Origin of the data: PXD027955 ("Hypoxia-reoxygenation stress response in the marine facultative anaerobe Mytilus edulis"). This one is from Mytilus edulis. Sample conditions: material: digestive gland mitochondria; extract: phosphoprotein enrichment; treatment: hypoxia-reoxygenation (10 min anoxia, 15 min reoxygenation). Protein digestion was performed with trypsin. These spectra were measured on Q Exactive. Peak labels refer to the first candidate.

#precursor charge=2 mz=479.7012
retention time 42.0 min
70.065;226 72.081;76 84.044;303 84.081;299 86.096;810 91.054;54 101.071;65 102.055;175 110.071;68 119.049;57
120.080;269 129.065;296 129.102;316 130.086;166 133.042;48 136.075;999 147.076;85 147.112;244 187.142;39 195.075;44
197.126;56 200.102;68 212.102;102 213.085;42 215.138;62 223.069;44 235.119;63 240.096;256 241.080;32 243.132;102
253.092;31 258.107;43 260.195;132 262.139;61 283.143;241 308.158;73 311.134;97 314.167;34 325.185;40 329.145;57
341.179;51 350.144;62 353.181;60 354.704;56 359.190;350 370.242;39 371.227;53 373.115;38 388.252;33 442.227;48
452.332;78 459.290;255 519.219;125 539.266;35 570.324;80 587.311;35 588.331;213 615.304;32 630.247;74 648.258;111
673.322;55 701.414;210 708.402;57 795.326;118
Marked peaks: immonium P 70.065; immonium E-H2O 84.044; immonium K-NH3 84.081; immonium E 102.055; immonium F 120.080; y_1-H2O 129.102; y_1-NH3 130.086; immonium C(cam) 133.042; immonium Y 136.075; y_1 147.112; y_2 262.139; a_2 283.143; b_2 311.134; y_3-H2O 341.179; y_3 359.190; int. C(+57.02)PD 373.115; y_4 519.219; y_5-H2O 630.247; y_5 648.258; y_6 795.326
Hits:
  YFEC(+57.02)PDK 99%
Mods: carbamidomethylation on C4
Precursor error: -2.5 ppm
Share of listed intensity explained: 50%
Bond coverage: 6 of 6
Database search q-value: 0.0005
Residues whose order the peaks leave open: none